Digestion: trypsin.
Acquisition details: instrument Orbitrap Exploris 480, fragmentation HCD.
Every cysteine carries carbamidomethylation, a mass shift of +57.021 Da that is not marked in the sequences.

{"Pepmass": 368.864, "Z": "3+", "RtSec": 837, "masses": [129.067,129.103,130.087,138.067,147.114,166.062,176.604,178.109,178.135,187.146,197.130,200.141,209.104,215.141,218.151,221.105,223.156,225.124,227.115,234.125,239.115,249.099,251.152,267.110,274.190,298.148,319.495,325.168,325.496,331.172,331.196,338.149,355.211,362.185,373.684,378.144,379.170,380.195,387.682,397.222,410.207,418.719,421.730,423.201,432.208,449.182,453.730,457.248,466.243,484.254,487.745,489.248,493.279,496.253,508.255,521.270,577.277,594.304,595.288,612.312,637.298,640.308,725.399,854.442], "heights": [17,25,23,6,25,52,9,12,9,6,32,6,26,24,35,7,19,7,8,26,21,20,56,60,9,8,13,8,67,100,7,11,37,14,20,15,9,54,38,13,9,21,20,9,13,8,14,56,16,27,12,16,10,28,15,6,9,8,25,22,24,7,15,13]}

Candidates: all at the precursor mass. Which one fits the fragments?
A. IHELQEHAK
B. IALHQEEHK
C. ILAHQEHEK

Answer: A

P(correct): 0.99
Assigned peaks: y1-18 129.103 | y1-17 130.087 | y1 147.114 | y3(2+) 178.109 | y2-18 200.141 | y2 218.151 | a2 223.156 | b2 251.152 | y5-17(2+) 298.148 | y8(3+) 331.172 | internal EHA 338.149 | y3 355.211 | b3-18 362.185 | b3 380.195 | y7-18(2+) 418.719 | y4-18 466.243 | y4 484.254 | y8-17(2+) 487.745 | b4 493.279 | y8(2+) 496.253 | internal HELQ 508.255 | y5-18 594.304 | y5-17 595.288 | y5 612.312 | y6 725.399 | y7 854.442